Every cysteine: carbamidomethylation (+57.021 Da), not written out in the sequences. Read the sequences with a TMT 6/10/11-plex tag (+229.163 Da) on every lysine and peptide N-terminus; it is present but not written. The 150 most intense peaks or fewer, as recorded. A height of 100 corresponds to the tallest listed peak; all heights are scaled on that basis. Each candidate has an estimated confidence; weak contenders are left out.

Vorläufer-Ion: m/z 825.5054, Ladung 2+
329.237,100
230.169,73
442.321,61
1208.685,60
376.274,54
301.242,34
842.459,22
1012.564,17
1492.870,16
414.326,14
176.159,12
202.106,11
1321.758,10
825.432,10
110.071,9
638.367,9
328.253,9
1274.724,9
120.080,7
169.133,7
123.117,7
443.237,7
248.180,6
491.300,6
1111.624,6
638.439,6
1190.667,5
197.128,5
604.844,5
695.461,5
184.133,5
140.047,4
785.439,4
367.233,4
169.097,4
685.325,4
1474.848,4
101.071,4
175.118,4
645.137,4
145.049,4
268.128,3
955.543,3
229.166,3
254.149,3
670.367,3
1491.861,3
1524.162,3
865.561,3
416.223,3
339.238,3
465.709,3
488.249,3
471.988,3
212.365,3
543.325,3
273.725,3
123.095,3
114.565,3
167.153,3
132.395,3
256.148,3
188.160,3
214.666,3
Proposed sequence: VIPVGLGFFDK, firm, 99%
Modified residues: only the fixed ones; Formula: C75[13C]8H130N14[15N]2O18; Theoretical neutral mass: 1648.9958 Da; Mass error: +0.3 ppm; Matched intensity: 75%; Bonds covered: 10 of 10; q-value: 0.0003; Protein match: VWFA domain-containing protein (NEMVEDRAFT_v1g207953, A7S7E3); Measured neutral mass: 1648.996 Da; Order not shown by the fragments: none
Ions assigned: Imm-F (120.080), int. PV-CO (169.133), int. PV (197.128), cleaved tag (230.169), int. PVG (254.149), a1 (301.242), b1 (329.237), int. IPVG (367.233), y1 (376.274), a2 (414.326), b2 (442.321), y2 (491.300), y9++ (604.844), y3 (638.367), b4 (638.439), b5 (695.461), y4 (785.439), y5 (842.459), b7 (865.561), y6 (955.543), y7 (1012.564), y8 (1111.624), y9-H2O (1190.667), y9 (1208.685), b10 (1274.724), y10 (1321.758)

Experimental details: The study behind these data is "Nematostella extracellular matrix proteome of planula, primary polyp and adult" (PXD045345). The biological material was derived from Nematostella vectensis. Conditions of this sample: material: decellularized mesoglea (extracellular matrix). The proteins underwent trypsin digestion. What were the spectra measured on? Q Exactive.